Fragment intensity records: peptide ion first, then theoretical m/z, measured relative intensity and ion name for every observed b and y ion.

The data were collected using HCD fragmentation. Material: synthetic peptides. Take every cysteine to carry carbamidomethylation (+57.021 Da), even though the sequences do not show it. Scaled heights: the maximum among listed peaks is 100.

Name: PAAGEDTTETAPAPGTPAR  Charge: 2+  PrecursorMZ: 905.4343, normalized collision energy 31
169.097 28 b2
175.119 6 y1
240.134 25 b3
297.156 10 b4
343.209 18 y3
426.198 19 b5
444.257 3 y4
501.278 2 y5
541.225 22 b6
598.331 54 y6
642.273 6 b7
669.368 6 y7
743.321 5 b8
766.421 100 y8
821.389 2 y17++
837.458 32 y9
872.363 7 b9
938.505 36 y10
973.411 7 b10
1044.448 7 b11
1067.548 20 y11
1141.501 2 b12
1168.596 21 y12
1212.538 4 b13
1269.643 20 y13
1384.670 16 y14
1513.713 5 y15
1570.734 9 y16
1641.771 8 y17
1712.809 2 y18

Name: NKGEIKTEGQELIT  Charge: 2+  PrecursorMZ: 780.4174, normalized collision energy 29
120.066 2 y1
233.150 15 y2
243.145 16 b2
300.167 4 b3
346.234 1 y3
429.209 16 b4
479.254 1 b9++
542.293 33 b5
543.283 11 b10++
607.804 56 b11++
664.346 100 b12++
670.388 8 b6
720.888 37 b13++
900.479 11 b8
957.500 3 b9
1018.542 4 y9
1085.559 15 b10
1131.626 3 y10
1214.601 12 b11
1317.690 10 y12
1327.685 16 b12

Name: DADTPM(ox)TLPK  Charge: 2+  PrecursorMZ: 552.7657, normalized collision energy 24
147.113 2 y1
187.071 36 b2
244.166 39 y2
302.098 29 b3
351.696 14 y6++
357.250 3 y3
402.220 8 y7++
403.146 42 b4
458.297 3 y4
459.734 5 y8++
495.252 1 y9++
605.333 3 y5
647.234 1 b6
702.385 100 y6
748.282 1 b7
803.433 31 y7
861.366 11 b8
918.460 60 y8

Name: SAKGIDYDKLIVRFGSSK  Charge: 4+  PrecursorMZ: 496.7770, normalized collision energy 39
147.113 100 y1
159.076 50 b2
234.145 33 y2
286.656 5 b6++
287.171 10 b3
321.177 13 y3
341.188 5 y6++
344.193 44 b4
378.198 16 y4
378.905 6 y10+++
390.722 25 y7++
417.247 6 y11+++
447.264 80 y8++
457.277 32 b5
471.601 18 y12+++
487.280 2 b13+++
503.806 82 y9++
509.944 11 y13+++
525.267 22 y5
546.290 4 b10++
547.638 5 y14+++
566.646 18 y15+++
567.853 44 y10++
572.304 53 b6
609.344 8 y16+++
625.367 31 y11++
681.368 25 y6
706.898 18 y12++
730.417 4 b13++
735.367 6 b7
764.412 42 y13++
780.436 66 y7
849.465 16 y15++
850.394 11 b8
893.520 69 y8
978.489 3 b9
1006.604 52 y9
1134.699 7 y10
1249.726 5 y11

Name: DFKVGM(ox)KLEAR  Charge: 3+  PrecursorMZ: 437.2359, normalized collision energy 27
175.119 6 y1
244.645 8 y4++
246.156 26 y2
263.103 10 b2
308.692 6 y5++
347.665 1 b6++
375.199 44 y3
382.210 5 y6++
391.198 4 b3
410.721 38 y7++
411.713 4 b7++
460.255 85 y8++
468.255 4 b8++
488.283 42 y4
490.266 9 b4
524.303 100 y9++
532.776 2 b9++
547.287 4 b5
597.837 10 y10++
616.378 12 y5
694.323 3 b6
820.435 4 y7
822.418 3 b7
919.503 1 y8

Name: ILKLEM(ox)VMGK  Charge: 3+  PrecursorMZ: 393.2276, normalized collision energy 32
147.113 100 y1
204.134 41 y2
227.175 15 b2
335.175 21 y3
355.270 3 b3
434.243 8 y4
476.254 21 y8++
532.796 3 y9++
581.279 3 y5
710.321 10 y6
823.405 26 y7

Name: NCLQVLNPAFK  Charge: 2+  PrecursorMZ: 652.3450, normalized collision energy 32
147.113 31 y1
275.081 91 b2
294.181 26 y2
365.218 10 y3
388.165 33 b3
462.271 100 y4
516.224 16 b4
576.314 40 y5
615.292 8 b5
689.398 69 y6
728.376 7 b6
788.466 67 y7
916.525 37 y8
1029.609 29 y9

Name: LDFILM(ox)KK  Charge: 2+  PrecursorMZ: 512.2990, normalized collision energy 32
147.113 89 y1
229.118 75 b2
275.208 17 y2
324.709 4 y5++
376.187 45 b3
398.243 85 y6++
422.243 24 y3
455.757 45 y7++
489.271 9 b4
535.327 100 y4
648.411 49 y5
795.480 73 y6
877.485 6 b7
910.507 57 y7